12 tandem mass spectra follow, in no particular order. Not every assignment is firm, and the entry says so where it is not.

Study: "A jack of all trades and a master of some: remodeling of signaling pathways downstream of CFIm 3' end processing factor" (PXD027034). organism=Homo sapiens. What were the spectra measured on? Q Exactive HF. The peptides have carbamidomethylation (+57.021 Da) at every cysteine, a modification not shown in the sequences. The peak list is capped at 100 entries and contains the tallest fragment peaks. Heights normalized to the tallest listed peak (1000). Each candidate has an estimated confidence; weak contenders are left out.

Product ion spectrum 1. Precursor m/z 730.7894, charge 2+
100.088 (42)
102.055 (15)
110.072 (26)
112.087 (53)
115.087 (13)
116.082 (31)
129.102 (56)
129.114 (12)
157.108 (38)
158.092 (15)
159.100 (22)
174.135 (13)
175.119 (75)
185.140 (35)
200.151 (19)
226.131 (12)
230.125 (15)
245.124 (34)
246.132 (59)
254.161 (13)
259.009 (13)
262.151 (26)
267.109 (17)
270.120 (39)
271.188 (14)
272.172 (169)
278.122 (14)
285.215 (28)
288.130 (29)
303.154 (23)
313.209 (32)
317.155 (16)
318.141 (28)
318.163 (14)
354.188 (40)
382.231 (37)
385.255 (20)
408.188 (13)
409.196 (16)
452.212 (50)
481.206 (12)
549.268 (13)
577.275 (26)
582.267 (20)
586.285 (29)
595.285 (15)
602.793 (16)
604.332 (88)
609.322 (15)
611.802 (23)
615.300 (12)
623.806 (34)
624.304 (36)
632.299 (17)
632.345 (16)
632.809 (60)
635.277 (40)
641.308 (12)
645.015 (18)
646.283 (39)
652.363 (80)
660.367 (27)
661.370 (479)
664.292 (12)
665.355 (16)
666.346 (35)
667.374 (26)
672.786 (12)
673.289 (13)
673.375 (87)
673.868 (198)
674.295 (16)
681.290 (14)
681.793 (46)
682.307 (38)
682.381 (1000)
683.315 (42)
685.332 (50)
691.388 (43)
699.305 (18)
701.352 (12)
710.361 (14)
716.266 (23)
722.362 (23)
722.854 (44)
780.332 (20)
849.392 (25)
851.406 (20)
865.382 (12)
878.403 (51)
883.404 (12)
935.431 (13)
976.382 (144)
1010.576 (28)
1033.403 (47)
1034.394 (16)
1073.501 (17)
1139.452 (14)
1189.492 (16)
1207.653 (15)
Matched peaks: -
Sequence: none found
Precursor neutral mass: 1459.564 Da

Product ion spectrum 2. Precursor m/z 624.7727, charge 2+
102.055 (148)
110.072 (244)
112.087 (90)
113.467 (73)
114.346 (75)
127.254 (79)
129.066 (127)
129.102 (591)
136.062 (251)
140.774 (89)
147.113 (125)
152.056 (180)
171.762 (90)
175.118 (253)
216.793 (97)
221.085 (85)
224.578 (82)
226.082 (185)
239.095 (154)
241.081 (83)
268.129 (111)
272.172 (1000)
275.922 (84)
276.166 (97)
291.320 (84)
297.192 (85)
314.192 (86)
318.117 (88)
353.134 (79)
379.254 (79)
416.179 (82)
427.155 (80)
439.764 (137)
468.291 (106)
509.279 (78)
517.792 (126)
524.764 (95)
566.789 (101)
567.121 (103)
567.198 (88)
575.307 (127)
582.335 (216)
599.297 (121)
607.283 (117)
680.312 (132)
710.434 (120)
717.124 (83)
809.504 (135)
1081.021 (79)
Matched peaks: 175.118 = y1 | 272.172 = y2 | 680.312 = y5 | 468.291 = y4-H3PO4 | 582.335 = y5-H3PO4 | 710.434 = y6-H3PO4 | 809.504 = y7-H3PO4 | 112.087 = immonium R-NH3
Sequence: S(ph)SSVKNIT(ph)PR
Match confidence: low
Could also be: SSS(ph)VKNIT(ph)PR - very low; SS(ph)SVKNIT(ph)PR - very low
These differ only in where the modification sits.
Precursor neutral mass: 1247.531 Da

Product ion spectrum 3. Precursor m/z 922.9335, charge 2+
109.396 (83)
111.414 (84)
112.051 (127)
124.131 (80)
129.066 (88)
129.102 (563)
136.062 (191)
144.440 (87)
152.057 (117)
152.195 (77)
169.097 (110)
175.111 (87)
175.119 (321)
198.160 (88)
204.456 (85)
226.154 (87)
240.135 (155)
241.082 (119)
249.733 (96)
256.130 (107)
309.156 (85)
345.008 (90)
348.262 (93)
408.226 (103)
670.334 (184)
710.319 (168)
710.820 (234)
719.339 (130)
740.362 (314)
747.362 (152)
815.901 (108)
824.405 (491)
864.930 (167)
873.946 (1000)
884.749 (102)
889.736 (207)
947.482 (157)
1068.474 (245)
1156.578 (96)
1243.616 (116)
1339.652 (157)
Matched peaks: -
Sequence: no confident match
Precursor neutral mass: 1843.852 Da

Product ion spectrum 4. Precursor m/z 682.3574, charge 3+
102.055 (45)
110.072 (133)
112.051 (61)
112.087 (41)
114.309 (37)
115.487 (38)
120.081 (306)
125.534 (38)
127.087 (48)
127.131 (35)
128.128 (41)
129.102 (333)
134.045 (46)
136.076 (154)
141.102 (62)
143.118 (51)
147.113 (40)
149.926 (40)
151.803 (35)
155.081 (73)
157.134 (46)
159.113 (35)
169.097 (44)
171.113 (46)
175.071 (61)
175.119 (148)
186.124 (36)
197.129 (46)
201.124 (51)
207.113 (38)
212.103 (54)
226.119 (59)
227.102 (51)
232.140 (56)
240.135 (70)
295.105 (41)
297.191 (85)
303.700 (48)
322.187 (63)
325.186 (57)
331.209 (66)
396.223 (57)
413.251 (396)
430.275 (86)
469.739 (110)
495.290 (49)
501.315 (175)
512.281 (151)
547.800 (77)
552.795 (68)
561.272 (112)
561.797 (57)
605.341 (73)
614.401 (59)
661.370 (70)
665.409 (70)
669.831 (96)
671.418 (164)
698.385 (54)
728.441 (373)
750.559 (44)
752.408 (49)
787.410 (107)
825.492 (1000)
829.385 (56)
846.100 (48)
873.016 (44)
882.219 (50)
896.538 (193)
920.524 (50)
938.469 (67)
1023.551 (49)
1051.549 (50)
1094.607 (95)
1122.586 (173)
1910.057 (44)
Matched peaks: 175.119 = y1 | 232.140 = y2 | 331.209 = y3 | 430.275 = y4 | 501.315 = y5 | 614.401 = y6 | 671.418 = y7 | 728.441 = y8 | 825.492 = y9 | 413.251 = y9²⁺ | 896.538 = y10 | 873.016 = y18-H3PO4²⁺ | 938.469 = b9-H3PO4 | 469.739 = b9-H3PO4²⁺ | 1051.549 = b10-H3PO4 | 1122.586 = b11-H3PO4 | 561.797 = b11-H3PO4²⁺ | 175.071 = a2 | 127.087 = int(PG-CO) | 141.102 = int(AP-CO) | 143.118 = int(LG-CO) | 155.081 = int(PG) | 169.097 = int(AP) | 171.113 = int(LG) | 212.103 = int(PGG) | 226.119 = int(APG) | 325.186 = int(PGGL) | 396.223 = int(PGGLA) | 495.290 = int(PGGLAV) | 112.087 = immonium R-NH3
Sequence: DSDKRPS(ph)LGLAPGGLAVVGR
Match confidence: medium
Could also be: DS(ph)DKRPSLGLAPGGLAVVGR - very low
These differ only in where the modification sits.
Precursor neutral mass: 2044.050 Da

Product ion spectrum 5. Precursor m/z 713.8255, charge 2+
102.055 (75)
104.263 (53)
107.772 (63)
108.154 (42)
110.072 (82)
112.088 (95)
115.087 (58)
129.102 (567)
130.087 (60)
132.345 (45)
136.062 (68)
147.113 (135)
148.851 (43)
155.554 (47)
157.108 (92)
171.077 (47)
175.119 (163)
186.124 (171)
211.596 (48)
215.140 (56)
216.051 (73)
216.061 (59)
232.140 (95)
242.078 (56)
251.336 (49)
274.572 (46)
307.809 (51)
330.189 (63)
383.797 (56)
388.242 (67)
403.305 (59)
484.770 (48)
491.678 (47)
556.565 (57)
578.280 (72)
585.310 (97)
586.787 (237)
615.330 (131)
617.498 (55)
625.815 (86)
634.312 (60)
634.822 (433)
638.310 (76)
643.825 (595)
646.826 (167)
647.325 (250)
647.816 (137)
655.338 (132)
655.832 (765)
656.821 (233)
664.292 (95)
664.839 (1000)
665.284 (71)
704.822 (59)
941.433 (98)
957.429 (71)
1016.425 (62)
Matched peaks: -
Sequence: not identified
Precursor neutral mass: 1425.636 Da

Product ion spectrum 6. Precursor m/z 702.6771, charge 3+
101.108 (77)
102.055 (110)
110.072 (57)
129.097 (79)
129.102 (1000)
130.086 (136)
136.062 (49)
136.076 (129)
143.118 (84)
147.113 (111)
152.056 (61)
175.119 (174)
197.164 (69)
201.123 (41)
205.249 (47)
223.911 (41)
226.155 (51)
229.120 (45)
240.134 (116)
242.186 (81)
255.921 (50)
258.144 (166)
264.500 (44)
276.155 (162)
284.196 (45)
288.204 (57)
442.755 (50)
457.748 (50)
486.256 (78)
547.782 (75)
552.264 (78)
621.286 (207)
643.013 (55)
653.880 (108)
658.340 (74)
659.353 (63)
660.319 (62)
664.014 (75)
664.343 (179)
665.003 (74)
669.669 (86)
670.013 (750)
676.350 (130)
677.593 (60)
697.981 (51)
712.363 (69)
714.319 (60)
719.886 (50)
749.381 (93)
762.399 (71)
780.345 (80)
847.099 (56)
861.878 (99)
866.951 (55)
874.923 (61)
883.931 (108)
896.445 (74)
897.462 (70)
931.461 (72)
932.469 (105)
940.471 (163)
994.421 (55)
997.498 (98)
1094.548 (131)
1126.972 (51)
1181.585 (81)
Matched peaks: 147.113 = y1 | 276.155 = y2 | 552.264 = y4 | 994.421 = y7 | 242.186 = b2 | 486.256 = b4 | 457.748 = b8²⁺ | 129.102 = y1-H2O | 130.086 = y1-NH3 | 258.144 = y2-H2O | 621.286 = y5-H3PO4 | 749.381 = y6-H3PO4 | 896.445 = y7-H3PO4 | 997.498 = y8-H3PO4 | 1181.585 = y10-H3PO4 | 712.363 = y12-H3PO4²⁺ | 883.931 = y15-H3PO4²⁺ | 940.471 = y16-H3PO4²⁺ | 897.462 = b8-NH3 | 866.951 = b15-H3PO4²⁺ | 931.461 = b16-H3PO4²⁺ | 101.108 = a1 | 670.013 = p-H3PO4³⁺ | 102.055 = immonium E
Sequence: KLEDVKNSPTFKS(ph)FEEK
Match confidence: high
Chemical formula: C91H145N22O33P
Precursor mass error: +0.6 ppm
Precursor neutral mass: 2105.009 Da
Stretches of unproven order: K1-L2, E3-D4, V5-S8, P9-T10, F11-S13, F14-E15

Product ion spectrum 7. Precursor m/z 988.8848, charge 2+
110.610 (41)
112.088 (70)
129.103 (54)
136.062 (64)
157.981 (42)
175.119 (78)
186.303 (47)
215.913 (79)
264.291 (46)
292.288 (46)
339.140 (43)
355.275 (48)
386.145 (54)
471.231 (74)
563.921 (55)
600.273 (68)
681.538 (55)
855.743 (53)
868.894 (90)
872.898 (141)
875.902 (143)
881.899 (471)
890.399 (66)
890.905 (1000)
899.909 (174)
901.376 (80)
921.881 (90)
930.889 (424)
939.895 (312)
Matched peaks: -
Sequence: none found
Precursor neutral mass: 1975.755 Da

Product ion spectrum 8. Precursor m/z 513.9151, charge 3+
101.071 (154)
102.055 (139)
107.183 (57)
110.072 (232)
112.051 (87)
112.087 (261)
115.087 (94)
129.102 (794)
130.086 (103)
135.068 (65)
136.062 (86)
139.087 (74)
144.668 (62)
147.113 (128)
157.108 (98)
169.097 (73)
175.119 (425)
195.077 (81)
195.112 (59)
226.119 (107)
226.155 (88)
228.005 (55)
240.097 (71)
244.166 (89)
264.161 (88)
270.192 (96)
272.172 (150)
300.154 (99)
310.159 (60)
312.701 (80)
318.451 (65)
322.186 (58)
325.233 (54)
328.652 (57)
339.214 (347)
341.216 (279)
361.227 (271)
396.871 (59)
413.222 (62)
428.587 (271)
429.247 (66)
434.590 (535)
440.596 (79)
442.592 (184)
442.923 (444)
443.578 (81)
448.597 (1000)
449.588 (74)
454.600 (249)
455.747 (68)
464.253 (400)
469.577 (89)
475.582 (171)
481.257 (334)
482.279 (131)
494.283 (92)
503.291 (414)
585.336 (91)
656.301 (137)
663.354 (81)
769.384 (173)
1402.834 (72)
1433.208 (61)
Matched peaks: -
Sequence: not identified
Precursor neutral mass: 1538.723 Da

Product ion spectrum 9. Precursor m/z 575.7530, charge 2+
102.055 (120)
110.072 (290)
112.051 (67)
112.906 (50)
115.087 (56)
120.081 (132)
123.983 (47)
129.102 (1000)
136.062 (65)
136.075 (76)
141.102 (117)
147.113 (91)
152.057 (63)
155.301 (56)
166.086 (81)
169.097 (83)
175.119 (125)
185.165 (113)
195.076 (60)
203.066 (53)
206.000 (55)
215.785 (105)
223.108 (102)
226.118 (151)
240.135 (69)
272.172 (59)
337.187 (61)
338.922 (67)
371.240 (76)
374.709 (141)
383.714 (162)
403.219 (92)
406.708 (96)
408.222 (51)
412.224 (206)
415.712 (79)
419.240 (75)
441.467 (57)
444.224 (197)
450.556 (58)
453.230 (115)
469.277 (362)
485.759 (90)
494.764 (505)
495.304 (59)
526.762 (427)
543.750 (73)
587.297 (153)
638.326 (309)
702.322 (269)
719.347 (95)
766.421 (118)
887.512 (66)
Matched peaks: 166.086 = y1 | 223.108 = y2 | 371.240 = b3 | 587.297 = b5-H3PO4 | 702.322 = b6-H3PO4 | 415.712 = b7-H3PO4²⁺ | 444.224 = b8-H3PO4²⁺ | 526.762 = p-H3PO4²⁺ | 543.750 = p-CH4SO²⁺ | 120.081 = immonium F
Sequence: RTLS(ph)M(ox)DKGF
Match confidence: fairly high
Could also be: RT(ph)LSM(ox)DKGF - very low
These differ only in where the modification sits.
Chemical formula: C45H76N13O18PS
Precursor mass error: +2.2 ppm
Precursor neutral mass: 1149.491 Da
Stretches of unproven order: R1-L3, S4-K7

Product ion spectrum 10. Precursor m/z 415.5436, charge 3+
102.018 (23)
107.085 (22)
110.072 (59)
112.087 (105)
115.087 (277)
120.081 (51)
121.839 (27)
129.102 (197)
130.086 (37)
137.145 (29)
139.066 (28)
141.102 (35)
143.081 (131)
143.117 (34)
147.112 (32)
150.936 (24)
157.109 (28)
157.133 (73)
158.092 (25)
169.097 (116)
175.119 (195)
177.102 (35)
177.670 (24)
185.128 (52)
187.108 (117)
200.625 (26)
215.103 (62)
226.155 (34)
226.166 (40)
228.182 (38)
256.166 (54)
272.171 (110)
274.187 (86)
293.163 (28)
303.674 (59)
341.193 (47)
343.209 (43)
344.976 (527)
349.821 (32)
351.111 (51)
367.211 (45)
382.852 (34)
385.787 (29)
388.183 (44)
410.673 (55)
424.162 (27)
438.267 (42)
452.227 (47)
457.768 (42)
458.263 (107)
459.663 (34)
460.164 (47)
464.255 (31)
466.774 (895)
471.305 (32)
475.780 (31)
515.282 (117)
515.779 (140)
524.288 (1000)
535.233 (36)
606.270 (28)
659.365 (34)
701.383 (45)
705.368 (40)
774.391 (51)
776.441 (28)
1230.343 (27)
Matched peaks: 175.119 = y1 | 274.187 = y2 | 515.779 = y8²⁺ | 215.103 = b2 | 157.109 = y1-H2O | 158.092 = y1-NH3 | 343.209 = y3-H3PO4 | 424.162 = y3-NH3 | 471.305 = y4-H3PO4 | 438.267 = y7-H3PO4²⁺ | 466.774 = y8-H3PO4²⁺ | 524.288 = y9-H3PO4²⁺ | 187.108 = a2 | 112.087 = immonium R-NH3 | 120.081 = immonium F
Sequence: VDGFTRKS(ph)VR
Match confidence: fairly high
Chemical formula: C50H86N17O18P
Precursor mass error: +1.2 ppm
Precursor neutral mass: 1243.609 Da
Stretches of unproven order: V1-D2, G3-S8

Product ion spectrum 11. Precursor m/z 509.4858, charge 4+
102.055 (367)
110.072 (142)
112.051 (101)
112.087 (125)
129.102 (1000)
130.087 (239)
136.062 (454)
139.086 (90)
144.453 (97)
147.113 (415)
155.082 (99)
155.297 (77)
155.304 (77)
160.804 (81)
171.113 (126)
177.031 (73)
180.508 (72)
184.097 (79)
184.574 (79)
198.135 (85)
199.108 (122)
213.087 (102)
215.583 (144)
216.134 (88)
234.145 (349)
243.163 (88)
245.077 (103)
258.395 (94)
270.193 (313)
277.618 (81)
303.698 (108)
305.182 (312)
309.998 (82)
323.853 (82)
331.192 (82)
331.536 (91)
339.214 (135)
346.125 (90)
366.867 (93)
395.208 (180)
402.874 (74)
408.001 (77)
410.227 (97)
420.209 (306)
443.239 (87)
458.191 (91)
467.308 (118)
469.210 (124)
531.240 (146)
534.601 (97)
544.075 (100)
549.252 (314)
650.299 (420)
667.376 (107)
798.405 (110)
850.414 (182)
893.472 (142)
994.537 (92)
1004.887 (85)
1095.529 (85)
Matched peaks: -
Sequence: no confident match
Precursor neutral mass: 2033.914 Da

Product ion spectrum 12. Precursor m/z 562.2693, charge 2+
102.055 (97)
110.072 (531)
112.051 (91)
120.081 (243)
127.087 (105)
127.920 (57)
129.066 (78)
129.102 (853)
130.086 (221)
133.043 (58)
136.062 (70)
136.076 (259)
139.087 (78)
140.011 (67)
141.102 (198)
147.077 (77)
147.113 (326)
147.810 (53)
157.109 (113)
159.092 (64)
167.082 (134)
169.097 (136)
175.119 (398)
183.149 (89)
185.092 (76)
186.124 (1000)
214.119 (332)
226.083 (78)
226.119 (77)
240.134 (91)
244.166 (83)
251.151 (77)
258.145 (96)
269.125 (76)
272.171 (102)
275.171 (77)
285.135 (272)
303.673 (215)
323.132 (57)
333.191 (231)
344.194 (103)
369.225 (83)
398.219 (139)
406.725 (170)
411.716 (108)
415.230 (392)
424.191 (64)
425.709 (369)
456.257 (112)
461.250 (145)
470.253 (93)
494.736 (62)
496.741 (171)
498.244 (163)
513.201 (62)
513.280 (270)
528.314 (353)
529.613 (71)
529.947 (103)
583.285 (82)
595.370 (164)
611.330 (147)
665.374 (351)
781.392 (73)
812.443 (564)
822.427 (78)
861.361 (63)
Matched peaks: 147.113 = y1 | 275.171 = y2 | 513.201 = y4 | 214.119 = b2 | 498.244 = b4 | 611.330 = b5 | 129.102 = y1-H2O | 130.086 = y1-NH3 | 258.145 = y2-NH3 | 344.194 = y3-H3PO4 | 415.230 = y4-H3PO4 | 528.314 = y5-H3PO4 | 665.374 = y6-H3PO4 | 812.443 = y7-H3PO4 | 406.725 = y7-H3PO4²⁺ | 456.257 = y8-H3PO4²⁺ | 186.124 = a2 | 333.191 = a3 | 470.253 = a4 | 513.280 = p-H3PO4²⁺ | 251.151 = int(HI) | 285.135 = int(FH) | 398.219 = int(FHI) | 110.072 = immonium H | 120.081 = immonium F
Sequence: NVFHIAS(ph)QK
Match confidence: high
Chemical formula: C47H75N14O16P
Precursor mass error: +1.5 ppm
Precursor neutral mass: 1122.524 Da
Stretches of unproven order: N1-V2, F3-H4, A6-S7